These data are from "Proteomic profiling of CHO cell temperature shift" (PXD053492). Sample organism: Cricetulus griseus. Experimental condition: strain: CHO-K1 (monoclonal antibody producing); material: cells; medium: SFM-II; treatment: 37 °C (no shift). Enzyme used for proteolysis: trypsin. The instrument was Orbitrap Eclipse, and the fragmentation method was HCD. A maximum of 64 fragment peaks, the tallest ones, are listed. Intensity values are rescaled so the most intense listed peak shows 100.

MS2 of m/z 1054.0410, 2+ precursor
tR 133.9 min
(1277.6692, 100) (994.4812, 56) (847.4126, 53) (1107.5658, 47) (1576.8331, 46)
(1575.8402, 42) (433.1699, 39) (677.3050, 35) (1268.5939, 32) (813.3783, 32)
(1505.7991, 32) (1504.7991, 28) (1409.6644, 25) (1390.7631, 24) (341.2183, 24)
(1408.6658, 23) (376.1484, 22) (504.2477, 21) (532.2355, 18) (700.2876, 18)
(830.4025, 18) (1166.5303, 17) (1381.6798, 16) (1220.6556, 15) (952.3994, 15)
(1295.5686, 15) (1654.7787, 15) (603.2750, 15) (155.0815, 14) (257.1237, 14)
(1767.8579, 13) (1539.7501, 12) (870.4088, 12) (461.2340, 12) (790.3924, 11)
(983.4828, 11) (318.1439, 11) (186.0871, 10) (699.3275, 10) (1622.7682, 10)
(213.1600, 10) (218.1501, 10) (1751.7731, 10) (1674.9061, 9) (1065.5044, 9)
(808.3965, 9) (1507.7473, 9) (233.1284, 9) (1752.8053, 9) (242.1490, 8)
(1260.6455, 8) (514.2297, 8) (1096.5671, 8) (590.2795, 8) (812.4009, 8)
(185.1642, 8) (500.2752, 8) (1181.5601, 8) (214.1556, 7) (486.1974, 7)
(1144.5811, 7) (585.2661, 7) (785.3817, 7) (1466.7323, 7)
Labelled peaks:
  155.0815 b2
  186.0871 internal AN
  218.1501 y2
  318.1439 b3
  376.1484 internal PYD
  433.1699 b4
  461.2340 y4
  504.2477 a5
  514.2297 b5-H2O
  532.2355 b5
  585.2661 b6-H2O
  590.2795 y5
  603.2750 b6
  677.3050 y6
  700.2876 b7-NH3
  790.3924 y7
  812.4009 b8-H2O
  813.3783 b8-NH3
  830.4025 b8
  847.4126 y8
  983.4828 b10-NH3
  994.4812 y9
  1096.5671 b11-NH3
  1107.5658 y10
  1220.6556 y11
  1260.6455 b12
  1277.6692 y12
  1390.7631 y13
  1504.7991 y14
  1505.7991 y14 13C
  1575.8402 y15
  1576.8331 y15 13C
  1674.9061 y16
Sequence: GPYDVANLGLLFGLSENEAK
Probability: 99%
Chemical formula: C95H147N23O31; Explained intensity: 67%; Stretches of unproven order: G1-P2, N17-E18, A19-K20